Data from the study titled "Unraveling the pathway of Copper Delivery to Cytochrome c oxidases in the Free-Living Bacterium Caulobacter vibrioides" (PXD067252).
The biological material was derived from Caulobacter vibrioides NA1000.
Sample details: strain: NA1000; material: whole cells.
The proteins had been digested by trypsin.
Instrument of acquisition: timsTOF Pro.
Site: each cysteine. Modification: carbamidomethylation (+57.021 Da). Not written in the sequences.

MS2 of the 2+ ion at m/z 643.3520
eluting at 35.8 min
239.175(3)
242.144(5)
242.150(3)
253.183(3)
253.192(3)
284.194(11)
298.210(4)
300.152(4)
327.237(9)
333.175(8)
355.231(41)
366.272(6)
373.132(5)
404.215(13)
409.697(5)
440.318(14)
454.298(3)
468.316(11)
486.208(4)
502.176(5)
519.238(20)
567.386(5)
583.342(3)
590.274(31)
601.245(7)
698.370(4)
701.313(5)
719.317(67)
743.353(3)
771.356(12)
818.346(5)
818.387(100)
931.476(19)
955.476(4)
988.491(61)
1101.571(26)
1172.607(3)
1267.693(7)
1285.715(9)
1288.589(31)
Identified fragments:
333.175: y3 +DAK
404.215: y4 +A
519.238: y5 +D
590.274: y6 +A
719.317: y7 +E
818.387: y8 +V
409.697: y8++
931.476: y9 +I
988.491: y10 +G
1101.571: y11 +L
1172.607: y12 +A
298.210: b3 +IAL
355.231: b4 +G
468.316: b5 +I
567.386: b6 +V
701.313: y7-H2O
327.237: a4
440.318: a5
242.150: ALG internal
284.194: LGI internal
300.152: VEA internal
373.132: ADAD internal
Best candidate: IALGIVEADADAK - confident
Chemical formula: C56H96N14O20
Monoisotopic mass: 1284.6925 Da
Share of listed intensity explained: 80%
Bond coverage: 10 of 12
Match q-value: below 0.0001